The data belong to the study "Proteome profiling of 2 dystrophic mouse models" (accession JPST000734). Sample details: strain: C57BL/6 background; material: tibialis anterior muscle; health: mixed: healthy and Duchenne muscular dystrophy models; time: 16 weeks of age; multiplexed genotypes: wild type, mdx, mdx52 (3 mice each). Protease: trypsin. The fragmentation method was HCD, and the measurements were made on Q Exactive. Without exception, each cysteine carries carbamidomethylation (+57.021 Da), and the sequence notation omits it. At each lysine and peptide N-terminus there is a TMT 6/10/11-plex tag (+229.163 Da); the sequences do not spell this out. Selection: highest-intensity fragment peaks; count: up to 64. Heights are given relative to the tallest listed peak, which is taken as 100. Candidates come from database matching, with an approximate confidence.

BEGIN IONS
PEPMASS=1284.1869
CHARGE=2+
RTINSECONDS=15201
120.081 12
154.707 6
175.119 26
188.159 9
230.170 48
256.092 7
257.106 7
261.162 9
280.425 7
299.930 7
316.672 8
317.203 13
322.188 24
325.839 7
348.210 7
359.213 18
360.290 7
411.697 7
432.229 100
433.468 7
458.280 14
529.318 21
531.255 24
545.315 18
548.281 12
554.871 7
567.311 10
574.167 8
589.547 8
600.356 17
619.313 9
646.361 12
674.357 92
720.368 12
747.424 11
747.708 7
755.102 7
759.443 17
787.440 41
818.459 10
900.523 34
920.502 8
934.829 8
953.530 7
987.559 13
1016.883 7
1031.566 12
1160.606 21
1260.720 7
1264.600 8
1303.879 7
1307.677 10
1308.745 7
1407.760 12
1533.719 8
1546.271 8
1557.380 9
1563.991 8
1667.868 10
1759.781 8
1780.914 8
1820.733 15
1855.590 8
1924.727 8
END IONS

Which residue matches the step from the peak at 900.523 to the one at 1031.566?
The spacing comes out at 131.043. That corresponds to methionine (M), residue mass 131.040.

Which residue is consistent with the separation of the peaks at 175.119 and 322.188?
The separation is 147.069, consistent with phenylalanine (F) at residue mass 147.068.

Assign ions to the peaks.
175.119 = y1 +R; 322.188 = y2 +F; 548.281 = y4 +PE; 619.313 = y5 +A; 720.368 = y6 +T; 1407.760 = y12; 1667.868 = y14 +ME; 1780.914 = y15 +L; 317.203 = b1 +S; 432.229 = b2 +D; 545.315 = b3 +I; 674.357 = b4 +E; 787.440 = b5 +I; 900.523 = b6 +L; 1031.566 = b7 +M; 1160.606 = b8 +E; 1307.677 = b9 +F; 531.255 = y4-NH3; 646.361 = a4; 759.443 = a5; 261.162 = int(FL); 120.081 = immonium F; 230.170 = cleaved tag

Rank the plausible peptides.
SDIEILMEFLLNVTTAPEFR
ID confidence: near certain
Other candidates: none found

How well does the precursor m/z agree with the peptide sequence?
The deviation from the calculated m/z of 1284.1851 is +1.4 ppm.